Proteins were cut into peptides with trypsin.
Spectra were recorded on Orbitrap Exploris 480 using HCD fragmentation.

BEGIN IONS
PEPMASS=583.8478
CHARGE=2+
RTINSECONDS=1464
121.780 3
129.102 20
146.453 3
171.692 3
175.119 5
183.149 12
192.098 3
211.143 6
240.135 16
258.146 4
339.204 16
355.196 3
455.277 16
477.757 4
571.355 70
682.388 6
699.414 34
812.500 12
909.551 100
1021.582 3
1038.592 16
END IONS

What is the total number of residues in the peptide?
A total of 10 residues.

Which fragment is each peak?
y1 at 175.119; int. PI-CO at 183.149; int. PI at 211.143; b2-H2O at 240.135; b2 at 258.146; int. PIQ at 339.204; b3 at 355.196; y8^2+ at 455.277; y5 at 571.355; y6-NH3 at 682.388; y6 at 699.414; y7 at 812.500; y8 at 909.551; y9 at 1038.592

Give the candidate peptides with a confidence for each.
1. KEPIQPSVLR [99%]

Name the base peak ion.
m/z 909.551, ion y8, the last 8 residues (PIQPSVLR), charge 1+.

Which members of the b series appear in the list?
b2 and b3.